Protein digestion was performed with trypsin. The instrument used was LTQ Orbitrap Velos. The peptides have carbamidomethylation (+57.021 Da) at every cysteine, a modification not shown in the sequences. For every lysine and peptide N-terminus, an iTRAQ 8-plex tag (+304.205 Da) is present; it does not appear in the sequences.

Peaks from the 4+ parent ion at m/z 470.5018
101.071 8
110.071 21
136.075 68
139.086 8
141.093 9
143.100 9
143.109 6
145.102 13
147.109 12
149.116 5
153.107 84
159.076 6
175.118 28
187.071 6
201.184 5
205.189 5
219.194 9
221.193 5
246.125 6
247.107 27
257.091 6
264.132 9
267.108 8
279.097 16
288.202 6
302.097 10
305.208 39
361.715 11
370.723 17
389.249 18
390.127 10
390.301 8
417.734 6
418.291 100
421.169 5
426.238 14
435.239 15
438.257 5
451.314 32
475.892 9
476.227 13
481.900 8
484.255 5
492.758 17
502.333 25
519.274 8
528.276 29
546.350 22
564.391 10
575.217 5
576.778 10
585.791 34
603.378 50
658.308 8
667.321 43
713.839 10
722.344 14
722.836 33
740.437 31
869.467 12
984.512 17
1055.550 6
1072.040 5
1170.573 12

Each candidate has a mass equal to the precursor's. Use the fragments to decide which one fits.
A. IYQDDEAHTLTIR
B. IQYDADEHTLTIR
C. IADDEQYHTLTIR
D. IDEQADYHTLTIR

B
Matched b and y ions per candidate: 12 for A, 17 for B, 8 for C and 8 for D.

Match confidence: very strong, 99%
Peak assignments:
418.29	b1
136.08	immonium Y
603.38	y5
667.32	y11++
585.79	y10++
722.84	y12-NH3++
740.44	y6
528.28	y9++
175.12	y1
502.33	y4
546.35	b2
110.07	immonium H
389.25	y3
984.51	y8
492.76	y8++
370.72	y6++
279.10	internal YD
435.24	y7++
722.34	y12-H2O++
426.24	y7-H2O++
1170.57	y10
361.72	y6-H2O++
576.78	y10-H2O++
302.10	internal DAD
101.07	immonium Q
658.31	y11-H2O++
519.27	y9-H2O++
390.30	a1
267.11	internal EH
1055.55	y9
288.20	y2
159.08	internal DA-CO
187.07	internal DA